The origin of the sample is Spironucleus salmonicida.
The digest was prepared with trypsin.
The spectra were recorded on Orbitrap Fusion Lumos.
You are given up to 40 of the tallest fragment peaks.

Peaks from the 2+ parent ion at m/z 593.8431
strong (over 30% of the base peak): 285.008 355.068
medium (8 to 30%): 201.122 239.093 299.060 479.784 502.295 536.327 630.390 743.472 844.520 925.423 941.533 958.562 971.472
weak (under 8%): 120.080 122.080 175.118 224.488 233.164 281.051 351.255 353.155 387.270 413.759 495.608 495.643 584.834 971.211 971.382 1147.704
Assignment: DLNTLKDVIR
Confidence in the match: confident, 99%
Modifications: none | Chemical formula: C51H91N15O17 | Theoretical neutral mass: 1185.6717 Da | Precursor mass error: -0.1 ppm | Share of listed intensity explained: 40% | Backbone bonds with an ion: 8 of 9 | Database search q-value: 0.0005 | Source protein: WD40 and SMC domain-containing protein (SS50377_12942, V6LQX5) | Location: 445-454 | Neutral mass: 1185.672 Da
Annotation: 630.390: y5 | 201.122: a2 | 844.520: y7 | 958.562: y8 | 743.472: y6 | 502.295: y4 | 941.533: y8-NH3 | 479.784: y8++ | 536.327: y9++ | 387.270: y3 | 584.834: prec-H2O++ | 413.759: y7-H2O++ | 175.118: y1